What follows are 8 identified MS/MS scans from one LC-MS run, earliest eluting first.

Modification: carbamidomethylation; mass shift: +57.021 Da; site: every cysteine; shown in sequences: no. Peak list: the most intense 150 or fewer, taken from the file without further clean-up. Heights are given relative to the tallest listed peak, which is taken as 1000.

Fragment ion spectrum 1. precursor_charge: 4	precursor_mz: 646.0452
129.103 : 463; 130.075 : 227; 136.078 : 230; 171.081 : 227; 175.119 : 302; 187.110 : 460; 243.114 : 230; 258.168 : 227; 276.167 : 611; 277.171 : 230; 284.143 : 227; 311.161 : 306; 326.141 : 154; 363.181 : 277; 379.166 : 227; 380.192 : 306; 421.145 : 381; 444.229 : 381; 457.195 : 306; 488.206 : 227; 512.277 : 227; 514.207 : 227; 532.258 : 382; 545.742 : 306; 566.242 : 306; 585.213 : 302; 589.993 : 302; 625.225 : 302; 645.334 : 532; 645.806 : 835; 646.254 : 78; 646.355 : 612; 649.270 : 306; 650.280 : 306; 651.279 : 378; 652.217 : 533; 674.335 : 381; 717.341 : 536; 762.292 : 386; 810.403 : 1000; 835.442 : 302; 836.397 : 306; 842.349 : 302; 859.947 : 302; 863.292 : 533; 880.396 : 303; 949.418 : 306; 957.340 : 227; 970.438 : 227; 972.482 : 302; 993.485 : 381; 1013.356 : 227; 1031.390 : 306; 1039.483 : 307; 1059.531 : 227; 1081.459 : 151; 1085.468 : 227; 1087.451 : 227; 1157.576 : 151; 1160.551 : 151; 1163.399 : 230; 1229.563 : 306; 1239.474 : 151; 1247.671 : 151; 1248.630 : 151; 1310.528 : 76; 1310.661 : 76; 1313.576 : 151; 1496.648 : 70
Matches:
* M[Oxidation]SGECAPNVSVSVSTSHTTISGGGSR (confidence 90%)
Modified residues: oxidation on M1; Chemical formula: C101H169N33O42S2; Mass error: -1.1 ppm; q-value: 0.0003; Protein: Keratin, type II cytoskeletal 1 (KRT1, P04264)
Peak identities:
175.12,y_1
835.44,y_9
972.48,y_10
1059.53,y_11
1160.55,y_12
717.34,y_15++
810.40,y_17++
859.95,y_18++
421.15,b_4
652.22,b_6
863.29,b_8
1229.56,y_13-H2O
1031.39,b_10-H2O

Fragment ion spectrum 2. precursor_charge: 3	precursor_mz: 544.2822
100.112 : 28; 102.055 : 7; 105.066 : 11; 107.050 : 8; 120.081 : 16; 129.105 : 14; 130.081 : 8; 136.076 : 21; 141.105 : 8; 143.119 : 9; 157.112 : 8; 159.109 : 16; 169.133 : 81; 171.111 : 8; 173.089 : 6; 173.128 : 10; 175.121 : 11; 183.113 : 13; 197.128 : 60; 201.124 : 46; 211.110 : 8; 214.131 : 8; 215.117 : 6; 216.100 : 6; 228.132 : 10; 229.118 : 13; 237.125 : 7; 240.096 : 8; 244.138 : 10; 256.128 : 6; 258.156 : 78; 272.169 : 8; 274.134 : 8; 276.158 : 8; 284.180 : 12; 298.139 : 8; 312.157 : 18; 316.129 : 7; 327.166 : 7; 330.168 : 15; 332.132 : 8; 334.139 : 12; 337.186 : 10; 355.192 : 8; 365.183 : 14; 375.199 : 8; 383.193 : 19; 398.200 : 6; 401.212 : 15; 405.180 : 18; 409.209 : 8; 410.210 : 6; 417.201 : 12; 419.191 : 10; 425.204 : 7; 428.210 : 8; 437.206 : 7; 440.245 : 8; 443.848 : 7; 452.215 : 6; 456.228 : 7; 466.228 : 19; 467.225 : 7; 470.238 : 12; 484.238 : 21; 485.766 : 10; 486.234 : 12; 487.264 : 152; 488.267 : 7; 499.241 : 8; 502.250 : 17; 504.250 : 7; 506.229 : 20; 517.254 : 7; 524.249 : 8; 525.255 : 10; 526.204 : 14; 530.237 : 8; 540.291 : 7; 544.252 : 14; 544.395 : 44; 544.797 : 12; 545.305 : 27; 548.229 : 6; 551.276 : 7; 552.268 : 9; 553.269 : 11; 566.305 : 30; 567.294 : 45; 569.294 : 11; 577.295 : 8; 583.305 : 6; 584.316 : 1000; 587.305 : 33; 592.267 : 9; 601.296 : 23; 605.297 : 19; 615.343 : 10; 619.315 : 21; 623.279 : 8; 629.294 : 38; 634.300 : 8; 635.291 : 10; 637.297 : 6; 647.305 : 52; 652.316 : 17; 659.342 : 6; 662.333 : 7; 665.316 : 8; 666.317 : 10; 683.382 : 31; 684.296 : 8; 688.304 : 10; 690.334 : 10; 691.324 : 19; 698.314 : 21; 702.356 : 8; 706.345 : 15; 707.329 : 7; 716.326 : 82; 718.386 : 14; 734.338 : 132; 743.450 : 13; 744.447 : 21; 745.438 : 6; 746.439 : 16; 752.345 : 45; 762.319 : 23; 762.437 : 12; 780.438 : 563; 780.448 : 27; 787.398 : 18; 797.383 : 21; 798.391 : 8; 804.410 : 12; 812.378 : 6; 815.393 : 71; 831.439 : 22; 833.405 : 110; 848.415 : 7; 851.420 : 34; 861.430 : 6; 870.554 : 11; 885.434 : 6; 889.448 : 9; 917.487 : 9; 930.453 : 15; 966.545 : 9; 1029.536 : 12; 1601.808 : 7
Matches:
* EVTATYSVPVPPNTR (confidence 90%)
Modified residues: none; Chemical formula: C72H115N19O24; Mass error: -7.0 ppm; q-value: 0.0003; Protein: Agglutinin domain-containing protein (E5676_scaffold266G001170, A0A5A7TF97)
Peak identities:
175.12,y_1
487.26,y_4
244.14,y_4++
584.32,y_5
683.38,y_6
780.44,y_7
966.55,y_9
229.12,b_2
330.17,b_3
502.25,b_5
665.32,b_6
752.35,b_7
851.42,b_8
258.16,y_2-H2O
470.24,y_4-NH3
566.31,y_5-H2O
567.29,y_5-NH3
762.44,y_7-H2O
211.11,b_2-H2O
312.16,b_3-H2O
383.19,b_4-H2O
484.24,b_5-H2O
647.31,b_6-H2O
734.34,b_7-H2O
833.41,b_8-H2O
930.45,b_9-H2O
1029.54,b_10-H2O
102.06,a_1
201.12,a_2
169.13,int VP-CO
197.13,int VP
216.10,int NT
437.21,int TATY
136.08,immonium Y
488.27,y_4 isotope

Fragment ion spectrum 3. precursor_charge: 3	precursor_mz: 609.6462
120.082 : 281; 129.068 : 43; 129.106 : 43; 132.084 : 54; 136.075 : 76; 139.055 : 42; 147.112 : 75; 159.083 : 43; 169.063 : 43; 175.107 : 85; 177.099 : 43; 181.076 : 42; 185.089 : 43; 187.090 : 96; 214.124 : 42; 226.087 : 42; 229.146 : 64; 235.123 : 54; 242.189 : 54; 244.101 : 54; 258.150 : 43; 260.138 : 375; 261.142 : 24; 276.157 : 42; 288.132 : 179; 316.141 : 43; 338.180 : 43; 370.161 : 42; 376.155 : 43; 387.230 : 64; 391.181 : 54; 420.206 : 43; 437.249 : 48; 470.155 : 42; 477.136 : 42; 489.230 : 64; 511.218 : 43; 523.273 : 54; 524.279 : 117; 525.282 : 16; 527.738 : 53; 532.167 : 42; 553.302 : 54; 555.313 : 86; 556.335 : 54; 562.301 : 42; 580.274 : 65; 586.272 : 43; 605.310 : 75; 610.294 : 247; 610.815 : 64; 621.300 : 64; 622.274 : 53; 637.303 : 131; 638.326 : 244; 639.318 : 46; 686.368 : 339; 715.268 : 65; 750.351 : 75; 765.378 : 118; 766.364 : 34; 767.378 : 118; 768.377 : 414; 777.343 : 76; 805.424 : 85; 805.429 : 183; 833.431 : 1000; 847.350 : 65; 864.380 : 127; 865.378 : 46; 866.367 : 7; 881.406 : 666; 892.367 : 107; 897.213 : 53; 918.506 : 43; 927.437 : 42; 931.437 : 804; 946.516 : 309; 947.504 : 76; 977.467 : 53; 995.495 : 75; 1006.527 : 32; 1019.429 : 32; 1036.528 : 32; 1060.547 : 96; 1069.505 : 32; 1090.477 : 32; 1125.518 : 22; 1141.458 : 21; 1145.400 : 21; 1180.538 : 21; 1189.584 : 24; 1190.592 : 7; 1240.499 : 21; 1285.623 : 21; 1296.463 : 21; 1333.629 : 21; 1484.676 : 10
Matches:
* VLRGEMFINENSVYR (confidence 99%)
Modified residues: none; Chemical formula: C80H127N23O24S; Mass error: +1.2 ppm; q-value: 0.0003
Peak identities:
338.18,y_2
437.25,y_3
524.28,y_4
638.33,y_5
767.38,y_6
881.41,y_7
555.31,b_5
686.37,b_6
833.43,b_7
946.52,b_8
1060.55,b_9
1189.58,b_10
621.30,y_5-NH3
750.35,y_6-NH3
864.38,y_7-NH3
977.47,y_8-NH3
489.23,y_8-NH3++
1285.62,b_11-H2O
120.08,immonium F
136.08,immonium Y
525.28,y_4 isotope
865.38,y_7-NH3 isotope
1190.59,b_10 isotope

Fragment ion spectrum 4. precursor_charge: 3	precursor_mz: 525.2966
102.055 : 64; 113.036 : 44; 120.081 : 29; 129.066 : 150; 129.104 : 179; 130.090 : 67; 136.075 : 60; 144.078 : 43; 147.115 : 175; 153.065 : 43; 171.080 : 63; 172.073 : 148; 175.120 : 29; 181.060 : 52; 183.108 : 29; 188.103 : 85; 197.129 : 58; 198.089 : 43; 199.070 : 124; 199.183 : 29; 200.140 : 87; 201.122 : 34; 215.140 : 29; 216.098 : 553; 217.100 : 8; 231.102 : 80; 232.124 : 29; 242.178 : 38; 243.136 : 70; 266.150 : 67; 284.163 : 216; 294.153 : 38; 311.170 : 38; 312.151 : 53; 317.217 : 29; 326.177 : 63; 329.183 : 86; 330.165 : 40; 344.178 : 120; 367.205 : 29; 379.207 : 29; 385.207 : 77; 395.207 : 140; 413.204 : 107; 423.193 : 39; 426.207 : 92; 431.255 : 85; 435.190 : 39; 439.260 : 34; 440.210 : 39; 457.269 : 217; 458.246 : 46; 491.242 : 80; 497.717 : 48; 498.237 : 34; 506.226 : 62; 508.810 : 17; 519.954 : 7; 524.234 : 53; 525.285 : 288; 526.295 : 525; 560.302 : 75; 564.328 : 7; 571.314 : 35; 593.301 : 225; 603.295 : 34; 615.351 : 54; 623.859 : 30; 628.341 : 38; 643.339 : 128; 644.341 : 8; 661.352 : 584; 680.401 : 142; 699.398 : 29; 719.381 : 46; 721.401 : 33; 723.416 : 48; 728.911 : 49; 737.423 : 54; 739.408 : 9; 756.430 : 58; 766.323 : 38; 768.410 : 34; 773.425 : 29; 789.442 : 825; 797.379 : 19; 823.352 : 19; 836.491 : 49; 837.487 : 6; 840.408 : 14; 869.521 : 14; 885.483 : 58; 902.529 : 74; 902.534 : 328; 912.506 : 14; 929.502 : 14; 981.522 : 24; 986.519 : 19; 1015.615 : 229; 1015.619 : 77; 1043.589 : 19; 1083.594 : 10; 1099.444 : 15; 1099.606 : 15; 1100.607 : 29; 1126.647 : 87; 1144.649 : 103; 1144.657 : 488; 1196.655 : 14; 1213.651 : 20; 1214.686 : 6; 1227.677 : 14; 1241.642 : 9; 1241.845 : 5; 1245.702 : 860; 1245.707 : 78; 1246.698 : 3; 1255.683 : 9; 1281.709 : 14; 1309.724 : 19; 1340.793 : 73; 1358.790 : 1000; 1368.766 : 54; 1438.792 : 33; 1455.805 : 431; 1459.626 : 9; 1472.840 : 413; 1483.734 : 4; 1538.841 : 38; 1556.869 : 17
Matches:
* TNLTELIKTENGIK (confidence 99%)
Modified residues: none; Chemical formula: C68H120N18O24; Mass error: -2.7 ppm; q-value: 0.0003; Protein: Glutathione reductase (E5676_scaffold434G002600, A0A5A7U178)
Peak identities:
147.12,y_1
317.22,y_3
431.26,y_4
560.30,y_5
661.35,y_6
789.44,y_7
902.53,y_8
1015.62,y_9
1144.66,y_10
1245.71,y_11
1358.79,y_12
1472.84,y_13
216.10,b_2
329.18,b_3
457.27,b_8++
129.10,y_1-H2O
643.34,y_6-H2O
1126.65,y_10-H2O
564.33,y_10-NH3++
1227.68,y_11-H2O
1340.79,y_12-H2O
1455.81,y_13-NH3
198.09,b_2-H2O
199.07,b_2-NH3
311.17,b_3-H2O
312.15,b_3-NH3
413.20,b_4-NH3
768.41,b_7-NH3
188.10,a_2
144.08,int NG-CO
172.07,int NG
197.13,int LT-H2O
215.14,int LT
243.14,int EL
344.18,int LTE
102.06,immonium E
217.10,b_2 isotope
644.34,y_6-H2O isotope

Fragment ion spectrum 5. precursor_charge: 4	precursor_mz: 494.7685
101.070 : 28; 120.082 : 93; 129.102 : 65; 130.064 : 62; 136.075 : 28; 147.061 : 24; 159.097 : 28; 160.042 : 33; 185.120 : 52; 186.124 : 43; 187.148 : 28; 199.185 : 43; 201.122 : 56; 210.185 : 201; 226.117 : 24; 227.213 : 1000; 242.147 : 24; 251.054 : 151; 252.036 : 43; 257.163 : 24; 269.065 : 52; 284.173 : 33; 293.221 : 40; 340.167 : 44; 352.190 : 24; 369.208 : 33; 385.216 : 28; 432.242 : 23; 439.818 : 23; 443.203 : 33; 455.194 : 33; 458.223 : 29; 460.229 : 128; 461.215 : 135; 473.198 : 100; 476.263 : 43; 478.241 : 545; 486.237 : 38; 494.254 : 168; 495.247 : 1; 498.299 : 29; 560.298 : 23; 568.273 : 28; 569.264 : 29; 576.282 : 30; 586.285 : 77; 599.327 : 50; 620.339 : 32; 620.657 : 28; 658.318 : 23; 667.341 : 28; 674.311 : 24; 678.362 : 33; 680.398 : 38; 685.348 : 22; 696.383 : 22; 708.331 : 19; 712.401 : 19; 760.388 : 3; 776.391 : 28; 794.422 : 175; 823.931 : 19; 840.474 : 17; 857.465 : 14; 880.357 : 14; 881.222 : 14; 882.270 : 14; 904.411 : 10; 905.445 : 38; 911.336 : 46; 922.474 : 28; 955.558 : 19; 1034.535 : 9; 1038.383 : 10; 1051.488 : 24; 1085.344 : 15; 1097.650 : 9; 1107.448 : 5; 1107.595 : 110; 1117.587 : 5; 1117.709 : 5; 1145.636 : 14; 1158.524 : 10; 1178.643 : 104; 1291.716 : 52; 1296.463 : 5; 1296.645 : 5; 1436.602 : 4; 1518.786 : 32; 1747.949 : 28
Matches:
* VETKYDDGIFKGVYTLK (confidence 90%)
Modified residues: none; Chemical formula: C92H142N20O28; Mass error: +7.4 ppm; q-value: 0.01; Protein: Agglutinin domain-containing protein (E5676_scaffold266G001170, A0A5A7TF97)
Peak identities:
680.40,y_6
955.56,y_8
678.36,y_12++
1518.79,y_13
823.93,y_14++
1747.95,y_15
1296.65,b_11
129.10,y_1-H2O
201.12,a_2
120.08,immonium F
136.08,immonium Y

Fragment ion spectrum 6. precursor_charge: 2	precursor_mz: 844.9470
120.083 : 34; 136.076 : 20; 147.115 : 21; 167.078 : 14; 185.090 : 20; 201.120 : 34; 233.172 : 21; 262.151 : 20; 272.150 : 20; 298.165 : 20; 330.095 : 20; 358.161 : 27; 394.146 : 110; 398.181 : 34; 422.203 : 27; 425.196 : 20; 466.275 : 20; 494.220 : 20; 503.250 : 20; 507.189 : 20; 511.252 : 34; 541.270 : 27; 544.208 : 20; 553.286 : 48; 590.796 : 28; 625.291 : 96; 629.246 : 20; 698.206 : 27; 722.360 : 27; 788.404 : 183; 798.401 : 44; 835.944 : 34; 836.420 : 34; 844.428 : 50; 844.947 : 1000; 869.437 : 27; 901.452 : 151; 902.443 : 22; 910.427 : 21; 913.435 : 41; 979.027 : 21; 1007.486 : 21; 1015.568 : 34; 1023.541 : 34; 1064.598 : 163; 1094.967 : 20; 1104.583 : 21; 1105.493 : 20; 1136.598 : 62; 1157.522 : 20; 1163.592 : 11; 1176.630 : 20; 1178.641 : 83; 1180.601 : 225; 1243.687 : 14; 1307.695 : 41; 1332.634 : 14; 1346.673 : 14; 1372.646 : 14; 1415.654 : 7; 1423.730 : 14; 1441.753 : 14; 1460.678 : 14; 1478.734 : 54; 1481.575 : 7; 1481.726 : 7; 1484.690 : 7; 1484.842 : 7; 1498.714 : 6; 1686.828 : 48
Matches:
* LPGNENPSTLISFATK (confidence 99%)
Modified residues: none; Chemical formula: C75H121N19O25; Mass error: +0.8 ppm; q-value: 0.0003; Protein: Clathrin heavy chain (E6C27_scaffold43052G001840, A0A5A7UJ54)
Peak identities:
147.12,y_1
466.28,y_4
1064.60,y_10
1178.64,y_11
1307.70,y_12
1478.73,y_14
788.40,y_15++
511.25,b_5
625.29,b_6
722.36,b_7
910.43,b_9
1136.60,b_11
1441.75,b_14
494.22,b_5-NH3
1423.73,b_14-H2O
835.94,precursor-H2O++
836.42,precursor-NH3++
844.95,precursor++
120.08,immonium F

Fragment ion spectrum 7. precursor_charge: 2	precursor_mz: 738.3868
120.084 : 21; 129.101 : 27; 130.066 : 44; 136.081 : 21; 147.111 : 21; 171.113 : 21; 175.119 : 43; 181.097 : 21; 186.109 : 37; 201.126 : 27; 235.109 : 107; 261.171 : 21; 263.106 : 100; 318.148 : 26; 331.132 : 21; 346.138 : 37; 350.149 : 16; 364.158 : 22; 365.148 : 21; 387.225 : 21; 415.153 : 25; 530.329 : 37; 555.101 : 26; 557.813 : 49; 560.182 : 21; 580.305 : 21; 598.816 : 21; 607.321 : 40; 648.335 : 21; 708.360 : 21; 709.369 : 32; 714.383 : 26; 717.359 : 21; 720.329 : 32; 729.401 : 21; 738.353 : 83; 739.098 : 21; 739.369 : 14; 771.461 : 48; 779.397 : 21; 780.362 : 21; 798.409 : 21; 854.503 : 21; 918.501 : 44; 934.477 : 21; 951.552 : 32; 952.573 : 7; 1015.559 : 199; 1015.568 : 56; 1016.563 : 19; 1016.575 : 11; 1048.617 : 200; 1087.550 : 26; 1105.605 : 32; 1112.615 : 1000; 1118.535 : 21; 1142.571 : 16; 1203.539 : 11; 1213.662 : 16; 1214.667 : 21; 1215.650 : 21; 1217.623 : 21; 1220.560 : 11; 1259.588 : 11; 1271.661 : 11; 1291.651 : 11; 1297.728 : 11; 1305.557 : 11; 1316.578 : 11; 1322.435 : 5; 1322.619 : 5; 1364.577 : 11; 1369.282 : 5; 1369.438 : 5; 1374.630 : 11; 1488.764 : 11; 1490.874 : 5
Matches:
* DFTPPM[Oxidation]LQELLR (confidence 90%)
Modified residues: oxidation on M6; Chemical formula: C66H106N16O20S; Mass error: +6.8 ppm; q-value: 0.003
Peak identities:
175.12,y_1
530.33,y_4
918.50,y_7
1015.56,y_8
1112.62,y_9
1213.66,y_10
263.11,b_2
1048.62,y_9-CH4SO
598.82,y_10-NH3++
346.14,b_3-H2O
235.11,a_2
1016.56,y_8 isotope
1214.67,y_10 isotope

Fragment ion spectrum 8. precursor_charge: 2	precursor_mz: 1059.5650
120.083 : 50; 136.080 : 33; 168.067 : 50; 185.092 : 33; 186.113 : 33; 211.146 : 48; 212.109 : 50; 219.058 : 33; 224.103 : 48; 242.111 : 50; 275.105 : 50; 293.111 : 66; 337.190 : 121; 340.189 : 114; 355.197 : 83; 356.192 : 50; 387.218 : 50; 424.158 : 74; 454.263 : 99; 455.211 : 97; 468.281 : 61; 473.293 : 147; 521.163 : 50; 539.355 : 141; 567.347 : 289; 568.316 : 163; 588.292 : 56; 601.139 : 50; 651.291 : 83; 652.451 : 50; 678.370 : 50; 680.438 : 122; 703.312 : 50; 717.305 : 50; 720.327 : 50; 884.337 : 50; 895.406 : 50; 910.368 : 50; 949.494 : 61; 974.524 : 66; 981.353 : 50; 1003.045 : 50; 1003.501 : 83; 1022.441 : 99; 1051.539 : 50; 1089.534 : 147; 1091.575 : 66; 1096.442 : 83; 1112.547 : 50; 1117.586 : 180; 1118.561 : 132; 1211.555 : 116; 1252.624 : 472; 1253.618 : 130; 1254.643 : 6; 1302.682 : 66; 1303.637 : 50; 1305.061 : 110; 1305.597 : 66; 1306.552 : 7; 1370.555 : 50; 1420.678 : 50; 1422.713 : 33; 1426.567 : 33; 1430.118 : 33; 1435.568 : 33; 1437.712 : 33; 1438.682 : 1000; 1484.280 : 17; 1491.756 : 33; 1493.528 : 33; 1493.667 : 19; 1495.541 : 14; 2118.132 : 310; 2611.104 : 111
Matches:
* LPGSLVIWYDSVTVDGQLR (confidence 90%)
Modified residues: none; Chemical formula: C97H152N24O29; Mass error: -0.1 ppm; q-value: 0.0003; Protein: mannosyl-glycoprotein endo-beta-N-acetylglucosaminidase (E5676_scaffold529G00270, A0A5A7SX49)
Peak identities:
974.52,y_9
1089.53,y_10
1252.62,y_11
1438.68,y_12
211.15,b_2
355.20,b_4
468.28,b_5
567.35,b_6
680.44,b_7
1420.68,y_12-H2O
337.19,b_4-H2O
539.36,a_6
2118.13,precursor
224.10,int PGS-H2O
242.11,int PGS
454.26,int PGSLV
1253.62,y_11 isotope

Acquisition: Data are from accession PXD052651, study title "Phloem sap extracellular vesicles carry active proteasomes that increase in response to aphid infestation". Species: Cucumis melo var. momordica. The study characterises the proteome of extracellular vesicles isolated from melon phloem sap and asks how it changes in response to aphid infestation. Vesicle samples from aphid-infested and non-infested plants were analysed; each run holds two pooled samples, with two runs per condition. Phloem sap EVs purified, processed by automated SP3 on carboxylate magnetic beads, trypsin digested; nanoLC C18 60 min gradient on TripleTOF 6600plus, data-dependent acquisition. The proteins were cleaved with trypsin. Note that the instrument was TripleTOF 5600.